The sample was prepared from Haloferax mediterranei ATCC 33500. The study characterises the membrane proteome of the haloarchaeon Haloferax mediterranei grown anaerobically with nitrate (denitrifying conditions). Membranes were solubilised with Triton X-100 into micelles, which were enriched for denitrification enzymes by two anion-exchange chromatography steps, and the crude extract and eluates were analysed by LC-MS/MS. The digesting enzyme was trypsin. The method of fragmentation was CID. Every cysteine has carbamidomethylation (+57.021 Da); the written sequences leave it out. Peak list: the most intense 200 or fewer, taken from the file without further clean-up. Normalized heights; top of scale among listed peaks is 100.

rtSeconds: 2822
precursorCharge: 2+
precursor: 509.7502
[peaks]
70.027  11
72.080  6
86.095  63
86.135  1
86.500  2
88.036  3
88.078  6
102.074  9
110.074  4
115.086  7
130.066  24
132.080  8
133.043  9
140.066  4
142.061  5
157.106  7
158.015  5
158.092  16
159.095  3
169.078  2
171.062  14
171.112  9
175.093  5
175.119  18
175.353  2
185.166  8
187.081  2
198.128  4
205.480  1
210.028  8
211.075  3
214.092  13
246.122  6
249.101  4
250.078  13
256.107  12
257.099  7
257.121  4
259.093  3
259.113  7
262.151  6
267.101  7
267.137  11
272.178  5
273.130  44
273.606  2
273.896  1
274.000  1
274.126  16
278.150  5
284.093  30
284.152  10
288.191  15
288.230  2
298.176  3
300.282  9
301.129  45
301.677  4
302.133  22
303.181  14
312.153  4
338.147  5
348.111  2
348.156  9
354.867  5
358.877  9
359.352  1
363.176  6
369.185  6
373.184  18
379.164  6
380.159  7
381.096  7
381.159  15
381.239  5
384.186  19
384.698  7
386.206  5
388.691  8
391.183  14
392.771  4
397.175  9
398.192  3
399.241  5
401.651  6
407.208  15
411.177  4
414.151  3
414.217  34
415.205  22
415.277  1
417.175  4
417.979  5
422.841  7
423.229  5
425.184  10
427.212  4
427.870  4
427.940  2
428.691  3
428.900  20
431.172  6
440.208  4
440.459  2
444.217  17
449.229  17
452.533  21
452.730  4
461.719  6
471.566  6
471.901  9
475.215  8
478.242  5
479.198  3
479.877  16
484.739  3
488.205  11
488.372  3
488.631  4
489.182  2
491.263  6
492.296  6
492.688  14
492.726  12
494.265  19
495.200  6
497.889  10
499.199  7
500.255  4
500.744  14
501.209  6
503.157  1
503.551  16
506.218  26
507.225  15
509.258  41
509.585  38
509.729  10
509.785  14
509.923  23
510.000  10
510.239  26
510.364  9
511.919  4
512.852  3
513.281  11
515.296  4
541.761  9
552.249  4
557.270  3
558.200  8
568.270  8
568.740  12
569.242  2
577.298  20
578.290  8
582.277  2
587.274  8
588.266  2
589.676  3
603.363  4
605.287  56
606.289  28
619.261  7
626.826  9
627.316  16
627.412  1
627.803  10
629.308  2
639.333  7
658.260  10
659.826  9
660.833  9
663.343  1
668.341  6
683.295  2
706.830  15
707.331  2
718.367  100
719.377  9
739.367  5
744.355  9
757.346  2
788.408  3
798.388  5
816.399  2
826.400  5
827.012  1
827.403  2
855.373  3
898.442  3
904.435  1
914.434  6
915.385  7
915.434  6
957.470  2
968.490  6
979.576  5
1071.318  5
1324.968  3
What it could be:
* NWLVDESR: 0.95
Mods: none; Chemical formula: C44H67N13O15; Calculated mass: 1017.4880 Da; Bond coverage: 6 of 7; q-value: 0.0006; Source protein: FAD-dependent oxidoreductase (fixC, I3R5U2); Position in protein: 99-106; Species: Haloferax mediterranei; Measured neutral mass: 1017.486 Da; Order taken from the database: D5-E6
Labelled peaks:
mz,ion
718.367,y6
86.095,L/I immonium
605.287,y5
301.129,b2
273.130,a2
414.217,b3
606.289,y5 iso1
506.218,y4
373.184,y3-H2O
175.119,y1
444.217,y7-NH3 2+
158.092,y1-NH3
507.225,y4 iso1
500.744,parent-H2O 2+
513.281,b4
488.205,y4-H2O
587.274,y5-H2O
262.151,y2
72.080,V immonium
399.241,internal WLV
452.730,y7 2+
159.095,y1-NH3 iso1
588.266,y5-NH3
757.346,b6